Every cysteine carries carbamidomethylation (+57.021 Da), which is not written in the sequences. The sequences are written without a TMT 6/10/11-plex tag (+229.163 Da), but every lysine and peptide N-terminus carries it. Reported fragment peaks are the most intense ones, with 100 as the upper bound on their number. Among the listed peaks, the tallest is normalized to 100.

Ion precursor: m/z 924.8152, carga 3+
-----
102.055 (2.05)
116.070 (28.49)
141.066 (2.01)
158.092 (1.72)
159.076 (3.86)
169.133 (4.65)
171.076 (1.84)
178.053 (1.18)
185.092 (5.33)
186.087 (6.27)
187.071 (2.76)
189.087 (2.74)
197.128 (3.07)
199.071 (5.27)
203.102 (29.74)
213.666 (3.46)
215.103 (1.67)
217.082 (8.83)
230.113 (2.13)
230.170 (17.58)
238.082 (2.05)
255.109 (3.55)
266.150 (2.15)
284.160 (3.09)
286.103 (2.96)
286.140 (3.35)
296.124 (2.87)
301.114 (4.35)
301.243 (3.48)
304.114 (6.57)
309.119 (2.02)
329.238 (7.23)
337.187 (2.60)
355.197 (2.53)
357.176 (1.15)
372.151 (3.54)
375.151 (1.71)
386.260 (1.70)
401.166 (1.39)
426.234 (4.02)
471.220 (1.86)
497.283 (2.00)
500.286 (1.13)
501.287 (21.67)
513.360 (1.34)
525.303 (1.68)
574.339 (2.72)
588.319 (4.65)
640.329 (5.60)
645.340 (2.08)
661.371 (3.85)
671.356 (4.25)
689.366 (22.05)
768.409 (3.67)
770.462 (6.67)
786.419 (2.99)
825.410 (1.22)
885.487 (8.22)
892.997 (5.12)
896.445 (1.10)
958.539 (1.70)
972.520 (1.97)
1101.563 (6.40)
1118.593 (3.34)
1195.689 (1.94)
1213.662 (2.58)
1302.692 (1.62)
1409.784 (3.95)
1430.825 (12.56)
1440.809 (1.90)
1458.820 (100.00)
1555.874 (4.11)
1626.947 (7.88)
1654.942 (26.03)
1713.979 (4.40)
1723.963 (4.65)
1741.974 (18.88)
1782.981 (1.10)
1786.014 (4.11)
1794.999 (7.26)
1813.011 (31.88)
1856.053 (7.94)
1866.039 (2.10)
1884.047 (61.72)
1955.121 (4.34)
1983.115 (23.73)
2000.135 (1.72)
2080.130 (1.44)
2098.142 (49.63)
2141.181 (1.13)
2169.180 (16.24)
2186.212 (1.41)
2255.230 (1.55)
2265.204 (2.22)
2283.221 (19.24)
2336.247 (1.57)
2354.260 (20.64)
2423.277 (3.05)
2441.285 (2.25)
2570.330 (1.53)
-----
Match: VGDSTPVSEKPVSAAVDANASESP [99%]
Modified residues: only the fixed ones
Chemical formula: C112[13C]8H196N28[15N]2O44
Share of listed intensity explained: 92%
Organism: Homo sapiens
Measured neutral mass: 2771.424 Da
Assignments:
| m/z | ion |
|---|---|
| 1458.82 | b10 |
| 1884.05 | b15 |
| 2098.14 | b17 |
| 1813.01 | b14 |
| 203.10 | y2 |
| 116.07 | y1 |
| 1654.94 | b12 |
| 1983.12 | b16 |
| 689.37 | b5 |
| 501.29 | b3 |
| 2354.26 | b20 |
| 2283.22 | b19 |
| 1741.97 | b13 |
| 230.17 | tag ion |
| 2169.18 | b18 |
| 1430.83 | a10 |
| 217.08 | internal SE |
| 885.49 | b7 |
| 1856.05 | a15 |
| 1626.95 | a12 |
| 1795.00 | b14-18 |
| 329.24 | b1 |
| 770.46 | internal PVSEK |
| 304.11 | internal DST |
| 1101.56 | b9 |
| 186.09 | internal AN |
| 185.09 | y2-18 |
| 199.07 | internal SE-18 |
| 169.13 | internal PV-28 |
| 588.32 | b4 |
| 1723.96 | b13-18 |
| 1713.98 | a13 |
| 301.11 | internal DAN |
| 1955.12 | a16 |
| 671.36 | b5-18 |
| 1555.87 | b11 |
| 426.23 | internal PVSAA |
| 159.08 | internal SA |
| 661.37 | a5 |
| 768.41 | b6-18 |
| 372.15 | internal DANA |
| 301.24 | a1 |
| 286.14 | internal STP |
| 284.16 | internal PVS |
| 197.13 | internal PV |
| 2423.28 | b21-18 |
| 786.42 | b6 |
| 286.10 | internal DST-18 |
| 187.07 | internal DA |
| 189.09 | internal ST |
| 574.34 | internal SEK |
| 355.20 | internal PVSA |
| 2441.29 | b21 |
| 2265.20 | b19-18 |
| 266.15 | internal PVS-18 |
| 230.11 | internal SAA |
| 1866.04 | b15-18 |
| 102.06 | Imm-E |
| 141.07 | internal SA-18 |
| 972.52 | b8 |
| 1440.81 | b10-18 |
| 171.08 | internal ST-18 |
| 158.09 | internal AN-28 |
| 375.15 | internal ASES |
| 386.26 | b2 |
| 525.30 | internal PVSAAV |
| 215.10 | internal VD |
| 2336.25 | b20-18 |
| 2255.23 | a19 |
| 2570.33 | b22 |
| 2080.13 | b17-18 |
| 401.17 | y4-18 |
| 357.18 | internal AAVD |
| 2141.18 | a18 |

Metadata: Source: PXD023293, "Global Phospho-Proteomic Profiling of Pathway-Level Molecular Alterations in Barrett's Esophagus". Sample species: Homo sapiens. The protein sample was treated with trypsin for digestion. Which instrument? Q Exactive HF-X. The peak lists were processed by MaxQuant, which moves fragments of known charge to their 1+ m/z.